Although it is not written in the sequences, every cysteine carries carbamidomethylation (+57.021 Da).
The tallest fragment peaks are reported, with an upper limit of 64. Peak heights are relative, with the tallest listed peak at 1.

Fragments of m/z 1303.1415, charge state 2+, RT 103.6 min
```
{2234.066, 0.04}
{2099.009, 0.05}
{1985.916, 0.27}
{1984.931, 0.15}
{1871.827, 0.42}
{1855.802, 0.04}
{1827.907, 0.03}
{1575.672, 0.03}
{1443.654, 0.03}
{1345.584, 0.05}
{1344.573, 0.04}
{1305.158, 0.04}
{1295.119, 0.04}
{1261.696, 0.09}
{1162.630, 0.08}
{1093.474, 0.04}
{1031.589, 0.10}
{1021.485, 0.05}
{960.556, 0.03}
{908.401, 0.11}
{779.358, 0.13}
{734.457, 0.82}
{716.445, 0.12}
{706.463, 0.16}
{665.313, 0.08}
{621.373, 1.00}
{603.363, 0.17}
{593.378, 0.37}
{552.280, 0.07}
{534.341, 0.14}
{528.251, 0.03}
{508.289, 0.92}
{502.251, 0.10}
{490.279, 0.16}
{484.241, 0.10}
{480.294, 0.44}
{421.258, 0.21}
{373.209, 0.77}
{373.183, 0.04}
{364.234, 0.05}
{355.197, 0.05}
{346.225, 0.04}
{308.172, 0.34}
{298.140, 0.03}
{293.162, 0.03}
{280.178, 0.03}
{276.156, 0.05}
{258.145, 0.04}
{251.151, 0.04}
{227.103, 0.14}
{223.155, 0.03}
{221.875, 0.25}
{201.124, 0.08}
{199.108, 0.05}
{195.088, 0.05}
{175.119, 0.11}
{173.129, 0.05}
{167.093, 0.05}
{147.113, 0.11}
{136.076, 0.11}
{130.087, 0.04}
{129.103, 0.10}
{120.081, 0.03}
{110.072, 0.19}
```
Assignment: SILGHILPEAMVCYLENYEPEK, probability 99%
Mods: only the fixed ones; Formula: C117H181N27O36S2; Theoretical neutral mass: 2604.2604 Da; Error: +3.1 ppm; Backbone bonds with an ion: 16 of 21; Protein: DnaJ homolog subfamily C member 13 (DNAJC13, O75165); Position in protein: 1166-1187
Peaks accounted for:
```
{2234.066, 0.04} n/a
{2099.009, 0.05} n/a
{1985.916, 0.27} n/a
{1984.931, 0.15} n/a
{1871.827, 0.42} y15
{1855.802, 0.04} n/a
{1827.907, 0.03} n/a
{1575.672, 0.03} n/a
{1443.654, 0.03} y11
{1345.584, 0.05} y10 iso1
{1344.573, 0.04} y10
{1305.158, 0.04} n/a
{1295.119, 0.04} n/a
{1261.696, 0.09} b12
{1162.630, 0.08} b11
{1093.474, 0.04} n/a
{1031.589, 0.10} b10
{1021.485, 0.05} y8
{960.556, 0.03} b9
{908.401, 0.11} y7
{779.358, 0.13} y6
{734.457, 0.82} b7
{716.445, 0.12} b7-H2O
{706.463, 0.16} a7
{665.313, 0.08} y5
{621.373, 1.00} b6
{603.363, 0.17} b6-H2O
{593.378, 0.37} a6
{552.280, 0.07} n/a
{534.341, 0.14} n/a
{528.251, 0.03} int PEAMV
{508.289, 0.92} b5
{502.251, 0.10} y4
{490.279, 0.16} b5-H2O
{484.241, 0.10} y4-H2O
{480.294, 0.44} a5
{421.258, 0.21} int ILGH
{373.209, 0.77} y3
{373.183, 0.04} n/a
{364.234, 0.05} int HIL
{355.197, 0.05} y3-H2O
{346.225, 0.04} n/a
{308.172, 0.34} int LGH
{298.140, 0.03} int PEA
{293.162, 0.03} n/a
{280.178, 0.03} n/a
{276.156, 0.05} y2
{258.145, 0.04} y2-H2O
{251.151, 0.04} int HI
{227.103, 0.14} int PE
{223.155, 0.03} int HI-CO
{221.875, 0.25} n/a
{201.124, 0.08} b2
{199.108, 0.05} int PE-CO
{195.088, 0.05} int GH
{175.119, 0.11} n/a
{173.129, 0.05} a2
{167.093, 0.05} int GH-CO
{147.113, 0.11} y1
{136.076, 0.11} Imm-Y
{130.087, 0.04} y1-NH3
{129.103, 0.10} y1-H2O
{120.081, 0.03} n/a
{110.072, 0.19} Imm-H
```

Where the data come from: The origin of the sample is Homo sapiens. Conditions of this sample: material: kidney tissue; method: LC-MS/MS, Q Exactive HF. For digestion, trypsin was used. Peptides were fragmented with HCD.